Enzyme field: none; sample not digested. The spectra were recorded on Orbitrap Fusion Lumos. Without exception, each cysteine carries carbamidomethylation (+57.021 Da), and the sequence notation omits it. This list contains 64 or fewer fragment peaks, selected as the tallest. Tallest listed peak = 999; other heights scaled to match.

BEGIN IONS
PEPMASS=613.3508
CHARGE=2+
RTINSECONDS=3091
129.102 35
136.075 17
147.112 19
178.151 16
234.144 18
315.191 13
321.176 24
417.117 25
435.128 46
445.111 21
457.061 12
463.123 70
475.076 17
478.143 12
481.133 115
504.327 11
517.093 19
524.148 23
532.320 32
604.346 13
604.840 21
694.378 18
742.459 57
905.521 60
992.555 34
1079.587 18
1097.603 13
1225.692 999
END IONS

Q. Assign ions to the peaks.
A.
147.112,y(1) +K
234.144,y(2) +S
321.176,y(3) +S
694.378,y(6) +PLY
532.320,b(4)
315.191,b(5)++ +P
742.459,b(6) +L
905.521,b(7) +Y
992.555,b(8) +S
1079.587,b(9) +S
129.102,y(1)-H2O
504.327,a(4)
604.346,precursor-H2O++
604.840,precursor-NH3++
1225.692,precursor
136.075,immonium Y

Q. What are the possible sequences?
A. RLYVPLYSSK
Estimated probability: 99%

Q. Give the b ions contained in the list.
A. b4, b5, b6, b7, b8 and b9.